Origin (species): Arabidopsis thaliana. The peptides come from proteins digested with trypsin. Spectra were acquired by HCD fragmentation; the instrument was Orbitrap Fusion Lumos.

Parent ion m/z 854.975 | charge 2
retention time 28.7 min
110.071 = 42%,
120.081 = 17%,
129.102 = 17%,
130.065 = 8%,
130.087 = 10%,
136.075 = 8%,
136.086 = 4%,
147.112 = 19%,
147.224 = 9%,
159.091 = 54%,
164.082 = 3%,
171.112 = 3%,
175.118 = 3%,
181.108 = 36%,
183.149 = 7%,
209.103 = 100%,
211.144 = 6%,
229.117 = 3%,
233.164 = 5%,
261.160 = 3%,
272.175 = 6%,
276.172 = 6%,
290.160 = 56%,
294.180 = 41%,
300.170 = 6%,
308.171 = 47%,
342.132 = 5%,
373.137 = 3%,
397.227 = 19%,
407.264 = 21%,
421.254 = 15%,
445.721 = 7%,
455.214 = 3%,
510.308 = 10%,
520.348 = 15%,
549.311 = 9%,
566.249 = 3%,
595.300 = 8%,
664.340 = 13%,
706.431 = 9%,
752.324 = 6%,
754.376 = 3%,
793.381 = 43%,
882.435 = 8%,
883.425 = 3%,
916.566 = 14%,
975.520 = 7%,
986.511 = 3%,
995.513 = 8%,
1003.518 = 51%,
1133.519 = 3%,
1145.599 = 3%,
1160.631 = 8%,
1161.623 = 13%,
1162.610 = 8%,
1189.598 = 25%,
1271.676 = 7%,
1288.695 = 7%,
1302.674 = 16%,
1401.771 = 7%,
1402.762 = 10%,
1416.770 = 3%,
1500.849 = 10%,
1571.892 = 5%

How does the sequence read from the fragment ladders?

The 2+ precursor at m/z 854.975 corresponds to a neutral mass of 1707.935 Da.

y fragments, read from the C-terminus, starting with one water and one proton (19.018):
y1 147.112: +128.094 = K
y2 294.180: +147.068 = F
y3 407.264: +113.084 = L/I
y4 520.348: +113.084 = L/I
y5 706.431: +186.083 = W
y7 916.566: +210.135 = possibly L/I + P
y9 1160.631: +244.065 = possibly D + E
y10 1288.695: +128.064 = Q
y11 1401.771: +113.076 = L/I
y12 1500.849: +99.078 = V
y13 1571.892: +71.043 = A
How far from the last y ion to MH+? 137.05 = H

b series | from N-terminus | start H+ (1.007):
b2 209.103: +208.096 = possibly A + H
b3 308.171: +99.068 = V
b4 421.254: +113.083 = L/I
b5 549.311: +128.057 = Q
b6 664.340: +115.029 = D
b7 793.381: +129.041 = E
b9 1003.518: +210.137 = possibly L/I + P
b10 1189.598: +186.080 = W
b11 1302.674: +113.076 = L/I
Whole peptide (MH+, less water) minus the last b ion: 388.26 = a gap, not read here

Putting the steps together: HAVLQDE{210.137}WLLFK. This is not a full sequence. Mass does not tell L from I, so L stands for either.

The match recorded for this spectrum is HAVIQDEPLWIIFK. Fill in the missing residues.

PL accounts for the 210.137 gap (calc. 210.137).
Calculated mass 1707.935 Da; observed 1707.935 Da.

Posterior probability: 0.99
Ions assigned: 110.071: imm. H, 120.081: imm. F, 129.102: y1-18, 130.087: y1-17, 147.112: y1, 159.091: imm. W, 171.112: int(AV), 181.108: a2, 183.149: int(PL-28), 209.103: b2, 211.144: int(PL), 233.164: int(IF-28), 261.160: int(IF), 272.175: int(LW-28), 276.172: y2-18, 290.160: b3-18, 294.180: y2, 300.170: int(LW), 308.171: b3, 342.132: int(DEP), 373.137: int(QDE), 407.264: y3, 421.254: b4, 445.721: b8^2, 455.214: int(DEPL), 510.308: int(PLWI), 520.348: y4, 549.311: b5, 595.300: b10^2, 664.340: b6, 706.431: y5, 793.381: b7, 916.566: y7, 975.520: a9, 1003.518: b9, 1160.631: y9, 1189.598: b10, 1288.695: y10, 1302.674: b11, 1401.771: y11, 1500.849: y12, 1571.892: y13